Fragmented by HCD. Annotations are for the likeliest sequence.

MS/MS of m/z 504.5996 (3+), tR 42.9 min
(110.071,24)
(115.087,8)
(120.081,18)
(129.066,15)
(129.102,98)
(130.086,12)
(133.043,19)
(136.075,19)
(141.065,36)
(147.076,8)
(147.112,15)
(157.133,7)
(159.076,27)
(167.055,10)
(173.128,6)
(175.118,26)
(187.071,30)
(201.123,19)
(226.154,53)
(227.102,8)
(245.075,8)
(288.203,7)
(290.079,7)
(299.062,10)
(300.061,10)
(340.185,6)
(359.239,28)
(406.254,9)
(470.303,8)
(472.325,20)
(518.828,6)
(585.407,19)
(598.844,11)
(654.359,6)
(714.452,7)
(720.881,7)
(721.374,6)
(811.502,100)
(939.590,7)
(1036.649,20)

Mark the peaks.
811.502 is y7, 226.154 is internal PK, 187.071 is b2, 359.239 is y3, 159.076 is a2, 175.118 is y1, 1036.649 is y9, 472.325 is y4, 585.407 is y5, 133.043 is imm. C(cam), 598.844 is y10^2+, 406.254 is y7^2+, 227.102 is internal PE, 245.075 is internal DE, 470.303 is y8^2+, 290.079 is internal EC(cam), 288.203 is y2, 720.881 is y12^2+, 939.590 is y8, 714.452 is y6, 518.828 is y9^2+, 340.185 is internal PEL, 654.359 is y11-H2O^2+

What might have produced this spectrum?
ADEC(cam)PKPELLAIR
Reliability: 99%

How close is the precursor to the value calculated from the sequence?
Theoretical m/z 504.6011; mass error -2.9 ppm.

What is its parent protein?
Ran-specific GTPase-activating protein (RANBP1, P43487), residues 129 to 141.

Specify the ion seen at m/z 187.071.
m/z 187.071 is assigned as b2, that is, the first 2 residues (AD), charge 1+.